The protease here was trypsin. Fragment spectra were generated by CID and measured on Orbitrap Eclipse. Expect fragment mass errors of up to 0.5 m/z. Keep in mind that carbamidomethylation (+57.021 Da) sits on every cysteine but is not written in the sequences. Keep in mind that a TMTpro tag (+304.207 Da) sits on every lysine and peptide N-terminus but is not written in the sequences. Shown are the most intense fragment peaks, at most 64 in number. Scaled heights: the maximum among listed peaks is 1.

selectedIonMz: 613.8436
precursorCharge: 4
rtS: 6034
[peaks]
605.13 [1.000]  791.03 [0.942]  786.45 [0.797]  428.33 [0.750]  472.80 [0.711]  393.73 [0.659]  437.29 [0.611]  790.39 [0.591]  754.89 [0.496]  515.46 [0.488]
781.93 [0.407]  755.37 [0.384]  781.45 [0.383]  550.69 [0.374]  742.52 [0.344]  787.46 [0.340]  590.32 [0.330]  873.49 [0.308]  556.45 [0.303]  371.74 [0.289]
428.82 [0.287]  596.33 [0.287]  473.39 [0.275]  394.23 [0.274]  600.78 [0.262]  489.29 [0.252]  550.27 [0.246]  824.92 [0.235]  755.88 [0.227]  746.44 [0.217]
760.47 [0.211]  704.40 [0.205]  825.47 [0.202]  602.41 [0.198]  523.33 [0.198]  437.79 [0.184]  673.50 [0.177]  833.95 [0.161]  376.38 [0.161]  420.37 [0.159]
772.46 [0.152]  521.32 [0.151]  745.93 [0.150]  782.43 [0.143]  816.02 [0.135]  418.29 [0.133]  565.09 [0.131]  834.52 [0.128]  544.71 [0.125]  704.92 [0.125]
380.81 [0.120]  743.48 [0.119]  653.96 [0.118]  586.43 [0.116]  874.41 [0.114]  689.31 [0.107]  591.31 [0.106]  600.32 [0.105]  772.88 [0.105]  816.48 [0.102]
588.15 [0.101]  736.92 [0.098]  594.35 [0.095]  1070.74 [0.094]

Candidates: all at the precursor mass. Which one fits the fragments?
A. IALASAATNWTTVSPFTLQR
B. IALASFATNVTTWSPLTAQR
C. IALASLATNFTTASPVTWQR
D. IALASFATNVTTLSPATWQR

C = IALASLATNFTTASPVTWQR.

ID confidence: 99%
Peak assignments: {"y6": 786.45, "y8^2+ or b7^2+": 472.80, "y6^2+": 393.73, "y7^2+ or b6^2+": 437.29, "y14^2+ or b13^2+": 790.39, "y13^2+ or b12^2+": 754.89, "b13-H2O^2+ or y14-H2O^2+": 781.45, "b5-H2O": 742.52, "y6 iso1": 787.46, "y4": 590.32, "y7": 873.49, "y3 or b2": 489.29, "b5": 760.47, "y12^2+ or b11^2+": 704.40, "b3": 602.41, "b4": 673.50, "b14^2+": 833.95, "b1": 418.29, "b5-H2O iso1": 743.48, "b10^2+": 653.96, "y7 iso1": 874.41, "y5": 689.31, "y4 iso1": 591.31}